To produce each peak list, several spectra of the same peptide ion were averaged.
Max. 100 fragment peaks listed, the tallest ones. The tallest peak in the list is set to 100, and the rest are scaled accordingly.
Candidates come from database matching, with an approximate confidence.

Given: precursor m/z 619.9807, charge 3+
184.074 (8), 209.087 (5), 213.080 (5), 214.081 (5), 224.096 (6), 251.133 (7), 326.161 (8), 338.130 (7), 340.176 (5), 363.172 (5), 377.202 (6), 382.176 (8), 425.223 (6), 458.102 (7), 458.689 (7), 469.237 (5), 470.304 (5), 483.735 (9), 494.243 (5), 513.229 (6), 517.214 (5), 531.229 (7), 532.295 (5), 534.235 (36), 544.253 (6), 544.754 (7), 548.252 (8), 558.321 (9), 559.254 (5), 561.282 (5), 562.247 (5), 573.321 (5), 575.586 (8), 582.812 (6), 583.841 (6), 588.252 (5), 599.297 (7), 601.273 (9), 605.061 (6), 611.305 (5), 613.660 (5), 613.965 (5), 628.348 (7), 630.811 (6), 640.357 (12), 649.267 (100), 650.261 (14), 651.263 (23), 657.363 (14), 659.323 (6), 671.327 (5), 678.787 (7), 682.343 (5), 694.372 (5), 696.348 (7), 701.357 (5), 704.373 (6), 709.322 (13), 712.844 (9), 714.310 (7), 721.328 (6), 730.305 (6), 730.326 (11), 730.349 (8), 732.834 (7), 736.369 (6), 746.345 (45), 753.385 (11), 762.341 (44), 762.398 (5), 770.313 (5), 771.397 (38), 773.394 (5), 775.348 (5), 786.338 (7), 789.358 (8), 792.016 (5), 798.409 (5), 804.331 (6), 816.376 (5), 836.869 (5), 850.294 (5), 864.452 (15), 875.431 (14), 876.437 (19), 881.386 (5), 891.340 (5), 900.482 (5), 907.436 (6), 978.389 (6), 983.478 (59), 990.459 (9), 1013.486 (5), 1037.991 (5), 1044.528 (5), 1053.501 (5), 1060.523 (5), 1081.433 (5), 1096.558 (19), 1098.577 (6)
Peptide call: KGWALTNPDLIDQC(+57.02)AR (highly likely, 90%)
PTMs: carbamidomethylation on C14 | Monoisotopic mass: 1856.9203 Da | Intensity explained: 42% | Cleavages seen: 7 of 15 | Stretches of unproven order: K1-T6, Q13-R16
Matched peaks: 213.080 -> int. PD | 326.161 -> int. PDL | 377.202 -> b7-H2O++ | 425.223 -> b4-H2O | 517.214 -> y4-NH3 | 534.235 -> y4 | 544.253 -> y9++ | 544.754 -> y9++ 13C | 601.273 -> y10++ | 613.965 -> precursor-H2O+++ | 649.267 -> y5 | 650.261 -> y5 13C | 657.363 -> b6 | 753.385 -> b7-H2O | 762.341 -> y6 | 771.397 -> b7 | 875.431 -> y7 | 983.478 -> b9 | 990.459 -> y8 | 1096.558 -> b10

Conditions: Sample organism: Zea mays. Fragmentation: CID.